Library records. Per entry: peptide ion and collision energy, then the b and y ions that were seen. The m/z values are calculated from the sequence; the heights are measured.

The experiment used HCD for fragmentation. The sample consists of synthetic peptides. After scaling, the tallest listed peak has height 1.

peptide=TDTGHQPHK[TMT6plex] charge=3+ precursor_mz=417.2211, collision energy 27
BEGIN PEAKS
(217.082,0.40) (b2)
(257.171,0.08) (y2++)
(305.697,0.12) (y3++)
(318.130,0.03) (b3)
(369.727,0.06) (y4++)
(376.276,0.20) (y1)
(437.694,0.03) (b8++)
(438.256,0.22) (y5++)
(466.767,0.39) (y6++)
(512.210,0.02) (b5)
(513.335,0.11) (y2)
(517.291,1.00) (y7++)
(574.804,0.45) (y8++)
(610.387,0.73) (y3)
(640.269,0.02) (b6)
(738.446,0.04) (y4)
END PEAKS

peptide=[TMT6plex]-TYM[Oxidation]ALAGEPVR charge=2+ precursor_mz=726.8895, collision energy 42
BEGIN PEAKS
(175.119,0.91) (y1)
(274.187,0.03) (y2)
(331.218,0.66) (b1)
(371.240,1.00) (y3)
(494.281,0.30) (b2)
(500.283,0.05) (y4)
(557.304,0.11) (y5)
(628.341,0.14) (y6)
(641.317,0.08) (b3)
(712.354,0.11) (b4)
(741.425,0.09) (y7)
(812.462,0.21) (y8)
(825.438,0.07) (b5)
(953.496,0.02) (b7)
END PEAKS

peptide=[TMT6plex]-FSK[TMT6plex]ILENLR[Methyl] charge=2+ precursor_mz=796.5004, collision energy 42
BEGIN PEAKS
(189.135,1.00) (y1)
(302.219,0.12) (y2)
(377.239,0.31) (b1)
(416.262,0.33) (y3)
(464.271,0.16) (b2)
(467.810,0.15) (b4++)
(524.352,0.12) (b5++)
(545.304,0.09) (y4)
(588.873,0.29) (b6++)
(645.895,0.28) (b7++)
(658.388,0.12) (y5)
(702.437,0.13) (b8++)
(771.472,0.09) (y6)
(821.529,0.16) (b3)
(934.613,0.20) (b4)
(1176.739,0.09) (b6)
(1290.782,0.09) (b7)
END PEAKS

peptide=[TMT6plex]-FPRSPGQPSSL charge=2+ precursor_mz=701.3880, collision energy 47
BEGIN PEAKS
(132.102,0.19) (y1)
(219.134,0.27) (y2)
(306.166,0.12) (y3)
(377.239,1.00) (b1)
(403.219,0.27) (y4)
(407.742,0.01) (b5++)
(436.253,0.10) (b6++)
(500.282,0.15) (b7++)
(513.272,0.05) (y10++)
(548.809,0.05) (b8++)
(592.325,0.02) (b9++)
(630.393,0.08) (b3)
(685.352,0.05) (y7)
(717.424,0.02) (b4)
(772.384,0.02) (y8)
(871.499,0.12) (b6)
(999.557,0.08) (b7)
(1025.537,0.08) (y10)
END PEAKS

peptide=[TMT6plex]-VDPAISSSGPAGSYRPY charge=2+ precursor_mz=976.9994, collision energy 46
BEGIN PEAKS
(279.134,0.35) (y2)
(329.239,0.38) (b1)
(435.235,0.05) (y3)
(444.266,1.00) (b2)
(484.235,0.02) (y9++)
(541.318,0.09) (b3)
(598.298,0.03) (y4)
(612.355,0.19) (b4)
(685.330,0.01) (y5)
(725.440,0.07) (b5)
(742.352,0.02) (y6)
(812.472,0.02) (b6)
(910.442,0.02) (y8)
(967.463,0.03) (y9)
(986.536,0.01) (b8)
(1043.557,0.03) (b9)
(1054.495,0.02) (y10)
(1141.527,0.01) (y11)
(1228.559,0.02) (y12)
(1509.733,0.03) (y15)
END PEAKS

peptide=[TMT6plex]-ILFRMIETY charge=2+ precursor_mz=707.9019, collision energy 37
BEGIN PEAKS
(182.081,0.52) (y1)
(283.129,0.50) (y2)
(343.254,0.77) (b1)
(380.258,0.61) (b4++)
(445.778,0.22) (b5++)
(456.338,0.80) (b2)
(502.320,0.19) (b6++)
(566.841,1.00) (b7++)
(617.365,0.34) (b8++)
(759.508,0.06) (b4)
(812.397,0.11) (y6)
(890.548,0.05) (b5)
(959.466,0.27) (y7)
(1003.632,0.05) (b6)
(1072.550,0.88) (y8)
(1132.675,0.12) (b7)
END PEAKS

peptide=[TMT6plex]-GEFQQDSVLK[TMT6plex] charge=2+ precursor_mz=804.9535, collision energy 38
BEGIN PEAKS
(287.192,0.25) (b1)
(376.276,1.00) (y1)
(416.234,0.79) (b2)
(489.360,0.63) (y2)
(563.303,0.40) (b3)
(588.428,0.15) (y3)
(675.460,0.73) (y4)
(691.361,0.40) (b4)
(790.487,0.22) (y5)
(819.420,0.17) (b5)
(918.546,0.12) (y6)
(934.447,0.64) (b6)
(1021.479,0.27) (b7)
(1046.604,0.06) (y7)
(1120.547,0.21) (b8)
(1193.673,0.07) (y8)
(1233.631,0.10) (b9)
(1322.715,0.01) (y9)
END PEAKS